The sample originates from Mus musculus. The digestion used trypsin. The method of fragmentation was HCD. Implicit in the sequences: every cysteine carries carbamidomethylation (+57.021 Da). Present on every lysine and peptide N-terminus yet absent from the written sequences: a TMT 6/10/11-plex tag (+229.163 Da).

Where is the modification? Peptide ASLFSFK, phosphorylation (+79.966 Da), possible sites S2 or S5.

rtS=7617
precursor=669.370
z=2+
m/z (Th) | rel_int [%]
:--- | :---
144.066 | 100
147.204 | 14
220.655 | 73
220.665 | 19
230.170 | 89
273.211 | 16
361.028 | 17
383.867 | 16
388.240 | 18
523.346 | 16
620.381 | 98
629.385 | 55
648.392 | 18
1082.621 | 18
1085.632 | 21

Take b2 at 388.240 and b4 at 648.392: this evidence fits S5 and not S2. It sits on S5: ASLFS[Phospho]FK.

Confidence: 98%
Assignments:
ion	m/z
intact tag	230.17
a1	273.21
b2	388.24
y2	523.35
precursor-H3PO4^2	620.38
b4	648.39